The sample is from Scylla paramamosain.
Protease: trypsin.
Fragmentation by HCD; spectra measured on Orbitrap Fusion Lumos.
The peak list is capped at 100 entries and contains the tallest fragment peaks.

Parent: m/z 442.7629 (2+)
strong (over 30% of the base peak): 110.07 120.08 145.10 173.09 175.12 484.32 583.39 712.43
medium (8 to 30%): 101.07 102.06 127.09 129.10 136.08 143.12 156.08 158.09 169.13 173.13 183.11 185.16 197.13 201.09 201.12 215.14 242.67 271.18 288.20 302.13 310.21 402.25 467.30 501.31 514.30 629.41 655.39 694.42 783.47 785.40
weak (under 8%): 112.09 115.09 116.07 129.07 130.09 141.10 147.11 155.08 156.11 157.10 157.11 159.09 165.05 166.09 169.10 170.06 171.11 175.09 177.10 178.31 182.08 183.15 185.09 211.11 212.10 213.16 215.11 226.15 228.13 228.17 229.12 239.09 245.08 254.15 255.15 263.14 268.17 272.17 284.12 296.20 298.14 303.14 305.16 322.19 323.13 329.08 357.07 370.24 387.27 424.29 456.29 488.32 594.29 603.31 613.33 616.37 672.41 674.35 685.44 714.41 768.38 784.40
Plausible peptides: {"TAEVPVLR": 0.99}
Molecular formula: C39H69N11O12 | Calculated mass: 883.5127 Da | Precursor error: -1.7 ppm | Explained intensity: 55% | Bond coverage: 7 of 7 | Protein: Sulfite oxidase (O3P69_018271, A0AAW0TIW0) | Location: 485-492
Ion assignments: y1 = 175.12; y2 = 288.20; y3 = 387.27; y4 = 484.32; y4++ = 242.67; y5 = 583.39; y6 = 712.43; y7 = 783.47; b2 = 173.09; b3 = 302.13; y1-H2O = 157.11; y1-NH3 = 158.09; y2-NH3 = 271.18; y3-NH3 = 370.24; y4-NH3 = 467.30; y6-H2O = 694.42; b2-H2O = 155.08; b3-H2O = 284.12; a2 = 145.10; VP-CO internal = 169.13; VL-CO internal = 185.16; VP internal = 197.13; AE internal = 201.09; EV-CO internal = 201.12; EV-H2O internal = 211.11; VL internal = 213.16; EV internal = 229.12; VPV internal = 296.20; PVL internal = 310.21; Imm-E = 102.06; Imm-R-NH3 = 112.09